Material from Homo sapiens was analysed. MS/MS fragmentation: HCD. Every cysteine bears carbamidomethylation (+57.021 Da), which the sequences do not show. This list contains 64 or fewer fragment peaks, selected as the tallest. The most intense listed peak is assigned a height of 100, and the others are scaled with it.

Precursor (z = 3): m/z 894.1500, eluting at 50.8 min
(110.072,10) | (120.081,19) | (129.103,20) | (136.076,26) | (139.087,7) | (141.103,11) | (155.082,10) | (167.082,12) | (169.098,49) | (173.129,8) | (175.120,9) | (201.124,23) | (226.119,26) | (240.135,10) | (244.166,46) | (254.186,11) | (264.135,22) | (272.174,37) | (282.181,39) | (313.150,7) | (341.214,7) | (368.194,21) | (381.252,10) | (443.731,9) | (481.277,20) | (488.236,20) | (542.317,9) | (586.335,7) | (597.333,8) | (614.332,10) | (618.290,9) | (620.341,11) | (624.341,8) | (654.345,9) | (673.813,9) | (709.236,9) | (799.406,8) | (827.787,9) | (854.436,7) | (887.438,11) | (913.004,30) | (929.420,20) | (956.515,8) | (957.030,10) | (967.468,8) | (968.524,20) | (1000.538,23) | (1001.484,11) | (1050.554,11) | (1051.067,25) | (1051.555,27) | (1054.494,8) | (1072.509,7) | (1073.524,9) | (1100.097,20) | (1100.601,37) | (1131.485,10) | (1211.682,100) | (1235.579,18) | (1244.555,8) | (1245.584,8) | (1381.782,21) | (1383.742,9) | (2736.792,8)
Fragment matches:
244.17: y2 +PK
1211.68: y11
1381.78: y13 +AV
913.00: y17^2
956.52: y18^2 +S
1050.55: y20^2 +TS
1100.10: y21^2 +V
368.19: b5
481.28: b6 +I
129.10: y1-H2O
597.33: y11-H2O^2
240.14: int AAP
282.18: int PAI
313.15: int SPQ
381.25: int PAIV
614.33: int PQFAAV
110.07: Imm-H
120.08: Imm-F
1100.60: y21^2+i
Potential peptides:
- GAAPAIVTSSPQFAAVPHTFVTTALPK isolated at M+1, 75%
- GAAPAIVTSSPQ[Deamidated]FAAVPHTFVTTALPK, 10%
Deamidation and a 13C precursor both add about 1 Da.
Source protein: Ataxin-1 (ATXN1, P54253); Residues: 503-529; Species: Homo sapiens; Precursor neutral mass: 2679.428 Da (M+1 peak)